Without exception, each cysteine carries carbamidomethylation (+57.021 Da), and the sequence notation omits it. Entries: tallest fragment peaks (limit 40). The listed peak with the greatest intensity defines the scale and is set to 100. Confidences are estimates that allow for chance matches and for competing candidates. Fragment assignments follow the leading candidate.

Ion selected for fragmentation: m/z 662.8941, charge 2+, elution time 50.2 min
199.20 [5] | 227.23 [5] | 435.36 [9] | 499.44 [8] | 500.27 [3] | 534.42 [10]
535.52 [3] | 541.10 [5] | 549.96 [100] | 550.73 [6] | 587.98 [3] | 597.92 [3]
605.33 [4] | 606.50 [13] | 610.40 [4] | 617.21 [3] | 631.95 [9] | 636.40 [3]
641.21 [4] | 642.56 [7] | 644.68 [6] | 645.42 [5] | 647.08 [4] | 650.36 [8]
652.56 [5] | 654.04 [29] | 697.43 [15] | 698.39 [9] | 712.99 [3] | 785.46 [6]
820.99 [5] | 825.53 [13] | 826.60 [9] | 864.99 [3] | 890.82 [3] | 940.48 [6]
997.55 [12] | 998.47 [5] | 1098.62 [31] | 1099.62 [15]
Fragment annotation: 435.36 -> y3; 534.42 -> y4; 697.43 -> y5; 825.53 -> y6; 940.48 -> y7; 997.55 -> y8; 499.44 -> y8++; 1098.62 -> y9; 549.96 -> y9++; 606.50 -> y10++; 227.23 -> b2; 500.27 -> b5; 610.40 -> b6-H2O; 199.20 -> a2; 654.04 -> p-H2O++; 535.52 -> y4 isotope; 698.39 -> y5 isotope; 998.47 -> y8 isotope; 1099.62 -> y9 isotope
Matches:
- LITGDKYVFIR [99%]
PTMs: none | Calculated monoisotopic mass: 1323.7551 Da | Precursor error: +14.0 ppm | Backbone bonds with an ion: 8 of 10 | Neutral mass: 1323.774 Da | Residues the ladder does not order: F9-R11

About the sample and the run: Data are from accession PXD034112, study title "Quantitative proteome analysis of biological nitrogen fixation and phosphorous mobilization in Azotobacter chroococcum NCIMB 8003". Experimental condition: organism: Azotobacter chroococcum; strain: NCIMB 8003; material: cells. Proteolysis was carried out with trypsin. Fragment spectra were generated by CID and measured on Orbitrap Fusion. Fragments were measured at unit resolution, so match them within 0.5 m/z.